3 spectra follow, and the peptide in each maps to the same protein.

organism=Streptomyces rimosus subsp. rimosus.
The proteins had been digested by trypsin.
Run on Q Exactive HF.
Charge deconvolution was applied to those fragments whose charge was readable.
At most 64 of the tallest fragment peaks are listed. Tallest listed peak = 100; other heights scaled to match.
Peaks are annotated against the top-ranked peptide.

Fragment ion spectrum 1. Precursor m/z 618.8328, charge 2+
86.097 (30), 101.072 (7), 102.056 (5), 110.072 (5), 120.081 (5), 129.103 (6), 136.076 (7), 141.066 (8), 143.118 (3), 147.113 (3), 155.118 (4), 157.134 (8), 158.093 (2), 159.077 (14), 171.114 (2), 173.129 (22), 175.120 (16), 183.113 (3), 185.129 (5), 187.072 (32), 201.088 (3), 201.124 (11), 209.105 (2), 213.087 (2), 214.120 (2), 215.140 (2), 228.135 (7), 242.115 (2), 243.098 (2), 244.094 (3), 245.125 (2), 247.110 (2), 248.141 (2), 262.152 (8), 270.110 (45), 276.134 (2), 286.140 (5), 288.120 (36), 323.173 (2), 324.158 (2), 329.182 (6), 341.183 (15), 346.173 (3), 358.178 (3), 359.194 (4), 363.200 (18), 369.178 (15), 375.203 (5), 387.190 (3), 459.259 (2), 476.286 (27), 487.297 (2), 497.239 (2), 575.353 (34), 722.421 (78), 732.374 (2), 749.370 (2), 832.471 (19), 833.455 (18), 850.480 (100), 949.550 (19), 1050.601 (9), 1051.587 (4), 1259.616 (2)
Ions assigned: y1 +R 175.120; y2 +S 262.152; y3 +T 363.200; y4 +L 476.286; y5 +V 575.353; y6 +F 722.421; y7 +Q 850.480; y8 +V 949.550; y9 +T 1050.601; b2 +GE 187.072; b3 +T 288.120; b4 +V 387.190; y1-NH3 158.093; y2-NH3 245.125; y3-NH3 346.173; y4-NH3 459.259; y7-H2O 832.471; y7-NH3 833.455; b3-H2O 270.110; b4-H2O 369.178; b5-H2O 497.239; a2 159.077; a4 359.194; int(TV-CO) 173.129; int(TV-H2O) 183.113; int(TV) 201.124; int(LT) 215.140; int(VQ) 228.135; int(QF-CO) 248.141; int(QF) 276.134; int(TVQ) 329.182; int(VQF) 375.203; imm(L/I) 86.097; imm(Q) 101.072; imm(E) 102.056; imm(F) 120.081
Candidates, best first:
1. GETVQFVLTSR, probability 99%

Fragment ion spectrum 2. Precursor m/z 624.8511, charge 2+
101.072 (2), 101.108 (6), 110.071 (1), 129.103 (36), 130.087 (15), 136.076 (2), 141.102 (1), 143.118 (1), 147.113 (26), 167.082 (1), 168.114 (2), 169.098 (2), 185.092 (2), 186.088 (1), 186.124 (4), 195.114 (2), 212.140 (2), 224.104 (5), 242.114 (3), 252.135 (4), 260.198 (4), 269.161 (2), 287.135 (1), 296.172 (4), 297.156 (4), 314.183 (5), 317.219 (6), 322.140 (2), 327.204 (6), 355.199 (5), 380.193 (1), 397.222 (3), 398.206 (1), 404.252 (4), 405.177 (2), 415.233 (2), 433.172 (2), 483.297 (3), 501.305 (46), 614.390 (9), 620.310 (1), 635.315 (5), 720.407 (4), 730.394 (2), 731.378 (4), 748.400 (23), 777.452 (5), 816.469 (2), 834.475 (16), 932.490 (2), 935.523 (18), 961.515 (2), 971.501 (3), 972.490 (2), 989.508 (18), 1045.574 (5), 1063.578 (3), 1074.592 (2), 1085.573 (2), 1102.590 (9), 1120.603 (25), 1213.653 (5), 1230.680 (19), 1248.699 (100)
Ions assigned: y1 +K 147.113; y2 +I 260.198; y3 +G 317.219; y4 +S 404.252; y5 +P 501.305; y6 +L 614.390; y7 +Y 777.452; y8 +G 834.475; y9 +T 935.523; y10 +Q 1063.578; y11 +G 1120.603; b2 +KG 186.124; b3 +Q 314.183; b4 +T 415.233; b6 +GY 635.315; b7 +L 748.400; b9 +PS 932.490; b10 +G 989.508; b11 +I 1102.590; y1-H2O 129.103; y1-NH3 130.087; y5-H2O 483.297; y8-H2O 816.469; y10-H2O 1045.574; b2-H2O 168.114; b2-NH3 169.098; b3-H2O 296.172; b3-NH3 297.156; b4-H2O 397.222; b4-NH3 398.206; b7-H2O 730.394; b7-NH3 731.378; b10-H2O 971.501; b10-NH3 972.490; b11-NH3 1085.573; a1 101.108; a7 720.407; a10 961.515; a11 1074.592; p 1248.699; int(PS-H2O) 167.082; int(PS) 185.092; int(GQ) 186.088; int(PSG-H2O) 224.104; int(PSG) 242.114; int(GQT) 287.135; int(TGY) 322.140; int(LPSG) 355.199; imm(Q) 101.072; imm(Y) 136.076
Candidates, best first:
1. KGQTGYLPSGIK, probability 99%

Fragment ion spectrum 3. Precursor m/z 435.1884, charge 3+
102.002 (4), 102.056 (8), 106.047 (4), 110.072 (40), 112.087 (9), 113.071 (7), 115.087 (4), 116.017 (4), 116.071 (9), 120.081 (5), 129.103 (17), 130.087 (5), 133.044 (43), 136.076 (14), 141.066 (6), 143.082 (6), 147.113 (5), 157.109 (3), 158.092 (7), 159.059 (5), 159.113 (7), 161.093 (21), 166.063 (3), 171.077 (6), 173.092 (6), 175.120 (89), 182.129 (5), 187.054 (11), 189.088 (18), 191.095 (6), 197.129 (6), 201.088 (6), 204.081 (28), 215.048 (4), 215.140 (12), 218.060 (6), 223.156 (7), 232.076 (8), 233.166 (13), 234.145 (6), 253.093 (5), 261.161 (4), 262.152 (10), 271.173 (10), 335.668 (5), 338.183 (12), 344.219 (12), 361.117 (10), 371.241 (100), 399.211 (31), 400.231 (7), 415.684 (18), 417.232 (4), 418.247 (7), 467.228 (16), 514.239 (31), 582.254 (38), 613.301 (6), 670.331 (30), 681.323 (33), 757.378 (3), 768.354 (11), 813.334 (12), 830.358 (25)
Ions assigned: y1 +R 175.120; y2 +S 262.152; y3 +H 399.211; y4 +D 514.239; y5 +V 613.301; y6 +G 670.331; y6 2+ 335.668; y7 +C(+57.02) 830.358; y7 2+ 415.684; b2 +C(+57.02)A 232.076; b3 +E 361.117; y1-H2O 157.109; y1-NH3 158.092; y7-NH3 813.334; a1 133.044; a2 204.081; int(AE-CO) 173.092; int(AE) 201.088; int(C(+57.02)G) 218.060; int(DH) 253.093; imm(E) 102.056; imm(H) 110.072; imm(R-NH3) 112.087
Candidates, best first:
1. C(+57.02)AELC(+57.02)GVDHSR, probability 99%

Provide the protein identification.
cytochrome-c oxidase (ctaC, A0ABY3Z7Z1).

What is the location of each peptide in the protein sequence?
GETVQFVLTSR (201-211), CAELCGVDHSR (250-260), KGQTGYLPSGIK (283-294).

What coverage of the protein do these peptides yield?
They account for 34 of the protein's 307 residues (11%).